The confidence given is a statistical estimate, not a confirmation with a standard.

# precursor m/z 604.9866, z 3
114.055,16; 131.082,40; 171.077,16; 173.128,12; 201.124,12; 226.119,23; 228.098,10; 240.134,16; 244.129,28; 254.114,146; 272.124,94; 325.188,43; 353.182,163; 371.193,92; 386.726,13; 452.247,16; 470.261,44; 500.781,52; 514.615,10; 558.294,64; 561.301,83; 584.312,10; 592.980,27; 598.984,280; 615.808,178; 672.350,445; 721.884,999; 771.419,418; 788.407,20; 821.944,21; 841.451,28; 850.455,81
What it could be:
1) [Acetyl]-AGTVVLDDVELREAQR (confidence 99%)
Chemical formula: C76H129N23O28 | Error: +0.1 ppm | Cleavages seen: 9 of 15 | Species: Homo sapiens | Precursor neutral mass: 1811.938 Da
Interpreted peaks: 114.055: b1, 171.077: b2, 173.128: int TV-CO, 201.124: int TV, 244.129: a3, 254.114: b3-H2O, 272.124: b3, 353.182: b4-H2O, 371.193: b4, 386.726: y6++, 452.247: b5-H2O, 470.261: b5, 500.781: y8++, 514.615: y13+++, 558.294: y9++, 598.984: parent-H2O+++, 615.808: y10++, 672.350: y11++, 721.884: y12++, 771.419: y13++, 821.944: y14++, 841.451: y15-H2O++, 850.455: y15++

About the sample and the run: Sample organism: Homo sapiens. Peptides were produced with trypsin as the protease. Ions fragmented via HCD.